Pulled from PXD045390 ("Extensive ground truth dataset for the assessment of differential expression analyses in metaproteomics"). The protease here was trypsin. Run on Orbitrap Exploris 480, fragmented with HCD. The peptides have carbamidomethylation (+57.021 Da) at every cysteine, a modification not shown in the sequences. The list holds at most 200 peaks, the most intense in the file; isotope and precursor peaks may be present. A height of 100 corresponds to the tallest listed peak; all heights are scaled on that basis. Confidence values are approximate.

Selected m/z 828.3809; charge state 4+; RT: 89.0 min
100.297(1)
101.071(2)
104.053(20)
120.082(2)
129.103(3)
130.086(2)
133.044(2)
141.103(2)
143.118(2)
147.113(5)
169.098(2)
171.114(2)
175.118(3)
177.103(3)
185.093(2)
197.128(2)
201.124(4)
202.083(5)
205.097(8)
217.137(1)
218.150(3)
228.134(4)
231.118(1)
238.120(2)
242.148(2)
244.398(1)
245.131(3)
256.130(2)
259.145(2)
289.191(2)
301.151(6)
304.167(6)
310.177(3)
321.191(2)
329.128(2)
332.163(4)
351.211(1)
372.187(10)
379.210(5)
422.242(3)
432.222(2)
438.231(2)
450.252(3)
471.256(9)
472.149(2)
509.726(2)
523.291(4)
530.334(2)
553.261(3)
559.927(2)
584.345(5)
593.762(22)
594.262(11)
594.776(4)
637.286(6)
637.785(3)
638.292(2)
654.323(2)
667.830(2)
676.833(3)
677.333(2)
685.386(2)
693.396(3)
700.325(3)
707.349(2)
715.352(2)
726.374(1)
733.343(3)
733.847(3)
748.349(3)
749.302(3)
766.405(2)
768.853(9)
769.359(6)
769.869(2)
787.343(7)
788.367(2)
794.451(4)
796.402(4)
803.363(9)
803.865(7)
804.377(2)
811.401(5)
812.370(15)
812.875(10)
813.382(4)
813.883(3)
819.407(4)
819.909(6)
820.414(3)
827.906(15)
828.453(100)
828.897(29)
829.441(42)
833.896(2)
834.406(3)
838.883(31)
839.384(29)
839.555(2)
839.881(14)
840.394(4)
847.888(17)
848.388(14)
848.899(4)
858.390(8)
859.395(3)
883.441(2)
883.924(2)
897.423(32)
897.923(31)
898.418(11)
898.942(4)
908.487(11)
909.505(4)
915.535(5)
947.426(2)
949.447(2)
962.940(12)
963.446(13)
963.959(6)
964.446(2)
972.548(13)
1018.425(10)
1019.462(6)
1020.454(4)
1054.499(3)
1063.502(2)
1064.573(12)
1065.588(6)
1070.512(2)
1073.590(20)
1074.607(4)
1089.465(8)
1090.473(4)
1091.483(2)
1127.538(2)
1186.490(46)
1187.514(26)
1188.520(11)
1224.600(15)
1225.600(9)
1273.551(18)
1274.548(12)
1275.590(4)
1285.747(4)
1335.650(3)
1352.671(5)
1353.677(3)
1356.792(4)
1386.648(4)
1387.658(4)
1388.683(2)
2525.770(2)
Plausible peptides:
1. AVAHAAADAERDESAASAVMLSPACASFDQYK, 0.99
Modified residues: only the fixed ones | Formula: C139H216N40O50S2 | Bond coverage: 21 of 31 | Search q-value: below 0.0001 | Precursor neutral mass: 3309.494 Da | Order taken from the database: A1-V2, A6-D8, A9-A15, A26-S27
Peak assignments: 101.071: Q immonium; 104.053: M immonium; 120.082: F immonium; 129.103: y1-18; 130.086: y1-17; 133.044: C(cam) immonium; 141.103: PA-28 internal; 143.118: a2; 147.113: y1; 169.098: PA internal; 171.114: b2; 185.093: SP internal; 201.124: LS internal; 217.137: ML-28 internal; 231.118: VM internal; 238.120: SPA-18 internal; 242.148: b3; 245.131: ML internal; 256.130: SPA internal; 301.151: AASA internal; 310.177: y2; 329.128: PAC internal; 332.163: MLS internal; 351.211: a4; 379.210: b4; 438.231: y3; 450.252: b5; 509.726: y8^2+; 553.261: y4; 593.762: y10^2+; 594.262: y10^2+ 13C; 637.286: y11^2+; 637.785: y11^2+ 13C; 638.292: y11^2+ 13C2; 700.325: y5; 707.349: b8; 733.343: b15^2+; 733.847: b15^2+ 13C; 768.853: b16^2+; 769.359: b16^2+ 13C; 803.363: b17-18^2+; 803.865: b17-18^2+ 13C; 812.370: b17^2+; 812.875: b17^2+ 13C; 813.382: b17^2+ 13C2; 813.883: b17^2+ 13C3; 838.883: b18-18^2+; 839.384: b18-18^2+ 13C; 839.881: b18-18^2+ 13C2; 847.888: b18^2+; 848.388: b18^2+ 13C; 858.390: y7; 859.395: y7 13C; 897.423: b19^2+; 897.923: b19^2+ 13C; 898.418: b19^2+ 13C2; 962.940: b20^2+; 963.446: b20^2+ 13C; 1018.425: y8; 1054.499: b22-17^2+; 1089.465: y9; 1090.473: y9 13C; 1091.483: y9 13C2; 1273.551: y11; 1274.548: y11 13C; 1386.648: y12; 1387.658: y12 13C